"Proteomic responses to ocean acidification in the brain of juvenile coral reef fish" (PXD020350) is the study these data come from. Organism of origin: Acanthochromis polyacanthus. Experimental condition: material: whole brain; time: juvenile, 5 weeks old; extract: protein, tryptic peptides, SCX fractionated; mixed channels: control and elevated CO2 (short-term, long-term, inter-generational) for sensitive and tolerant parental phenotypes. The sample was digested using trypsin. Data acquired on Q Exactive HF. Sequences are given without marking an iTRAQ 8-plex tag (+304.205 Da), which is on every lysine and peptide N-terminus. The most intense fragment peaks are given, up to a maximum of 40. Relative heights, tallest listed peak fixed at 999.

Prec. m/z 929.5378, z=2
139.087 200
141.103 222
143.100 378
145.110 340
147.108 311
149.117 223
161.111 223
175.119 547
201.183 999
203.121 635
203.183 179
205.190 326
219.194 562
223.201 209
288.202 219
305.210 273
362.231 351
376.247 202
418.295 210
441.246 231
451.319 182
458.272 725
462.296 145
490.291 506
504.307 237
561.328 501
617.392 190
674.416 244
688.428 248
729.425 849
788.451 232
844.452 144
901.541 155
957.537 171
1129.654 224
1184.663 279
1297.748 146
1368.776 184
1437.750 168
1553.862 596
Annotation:
175.119 → y1
458.272 → y4
729.425 → y7
844.452 → y8
957.537 → y9
1184.663 → y11
1297.748 → y12
1368.776 → y13
362.231 → b1
490.291 → b2
561.328 → b3
674.416 → b4
788.451 → b5
901.541 → b6
1129.654 → b8
441.246 → y4-17
462.296 → a2
305.210 → whole tag
Interpretation: GQAINLLDTAVPVSR
Certainty: confident, 99%
Also possible: none close
PTMs: only the fixed ones
Monoisotopic mass: 1857.0627 Da
Mass error: -0.9 ppm
Share of listed intensity explained: 46%
Cleavages seen: 10 of 14
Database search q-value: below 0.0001
Measured neutral mass: 1857.061 Da
Order not shown by the fragments: T9-V11, P12-S14